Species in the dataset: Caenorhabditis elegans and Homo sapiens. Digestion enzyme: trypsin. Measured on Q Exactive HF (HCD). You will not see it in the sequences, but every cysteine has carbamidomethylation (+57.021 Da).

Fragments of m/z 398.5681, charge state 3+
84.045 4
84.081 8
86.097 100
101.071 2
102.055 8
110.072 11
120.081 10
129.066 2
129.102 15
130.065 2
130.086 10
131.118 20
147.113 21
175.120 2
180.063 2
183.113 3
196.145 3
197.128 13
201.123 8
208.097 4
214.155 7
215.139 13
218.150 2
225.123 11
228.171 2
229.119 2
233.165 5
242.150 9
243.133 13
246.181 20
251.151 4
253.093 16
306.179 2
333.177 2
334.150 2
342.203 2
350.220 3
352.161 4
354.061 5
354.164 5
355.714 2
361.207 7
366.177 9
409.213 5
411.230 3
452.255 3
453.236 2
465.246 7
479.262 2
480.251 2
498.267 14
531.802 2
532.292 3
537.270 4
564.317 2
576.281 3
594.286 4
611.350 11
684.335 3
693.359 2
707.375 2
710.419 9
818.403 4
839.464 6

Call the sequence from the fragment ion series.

From precursor m/z 398.5681 and charge 3+, the neutral mass comes to 1192.682 Da.

y ladder from the C-terminus, baseline water + proton = 19.018:
y1 147.113: +128.095 = K
y2 246.181: +99.068 = V
y3 361.207: +115.026 = D
y4 498.267: +137.060 = H
y5 611.350: +113.083 = L/I
y6 710.419: +99.069 = V
y7 839.464: +129.045 = E
Subtract the last y ion from the whole peptide (MH+): 354.23 = a gap, not read here

The steps fix (354.23 Da)EVLHDVK, where a mass stands for residues that they leave open. Leu and Ile weigh the same, so both are written L.

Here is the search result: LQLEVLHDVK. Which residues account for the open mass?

354.23 Da is LQL, whose residues add up to 354.227.
Peptide mass: 1192.682 Da (calculated).

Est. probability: 0.99
Assignments: 84.045 -> Imm-E-H2O, 84.081 -> Imm-K-NH3, 86.097 -> Imm-L/I, 101.071 -> Imm-Q, 102.055 -> Imm-E, 110.072 -> Imm-H, 129.102 -> y1-H2O, 130.086 -> y1-NH3, 147.113 -> y1, 201.123 -> int. EV-CO, 214.155 -> a2, 215.139 -> int. LE-CO, 225.123 -> b2-NH3, 228.171 -> y2-H2O, 229.119 -> int. EV, 242.150 -> b2, 243.133 -> int. LE, 246.181 -> y2, 251.151 -> int. LH, 253.093 -> int. HD, 306.179 -> y5 2+, 342.203 -> int. LEV, 350.220 -> int. VLH, 352.161 -> int. HDV, 355.714 -> y6 2+, 361.207 -> y3, 366.177 -> int. LHD, 411.230 -> y7-H2O 2+, 465.246 -> int. VLHD, 479.262 -> int. EVLH, 480.251 -> y4-H2O, 498.267 -> y4, 531.802 -> y9-H2O 2+, 532.292 -> y9-NH3 2+, 611.350 -> y5, 710.419 -> y6, 839.464 -> y7